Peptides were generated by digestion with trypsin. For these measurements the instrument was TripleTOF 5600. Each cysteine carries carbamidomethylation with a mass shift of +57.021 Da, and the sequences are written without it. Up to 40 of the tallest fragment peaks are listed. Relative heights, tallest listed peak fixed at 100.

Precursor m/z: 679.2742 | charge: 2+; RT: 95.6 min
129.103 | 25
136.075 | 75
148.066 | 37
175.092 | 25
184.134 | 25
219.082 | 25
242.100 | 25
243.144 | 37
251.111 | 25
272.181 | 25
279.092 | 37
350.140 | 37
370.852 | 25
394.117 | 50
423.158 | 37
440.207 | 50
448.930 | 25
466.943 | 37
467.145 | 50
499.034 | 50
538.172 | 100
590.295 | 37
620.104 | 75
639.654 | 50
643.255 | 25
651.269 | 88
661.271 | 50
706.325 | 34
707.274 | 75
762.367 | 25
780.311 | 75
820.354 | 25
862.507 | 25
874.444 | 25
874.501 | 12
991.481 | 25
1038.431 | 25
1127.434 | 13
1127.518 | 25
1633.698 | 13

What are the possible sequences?
* DDYALELAM(+15.99)GDE - very high

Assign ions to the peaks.
immonium Y (136.075), b3 (394.117), y4 (467.145), y5 (538.172), y6 (651.269), b6 (707.274), y7 (780.311), b7 (820.354), b9 (1038.431)

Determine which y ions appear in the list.
y4, y5, y6 and y7.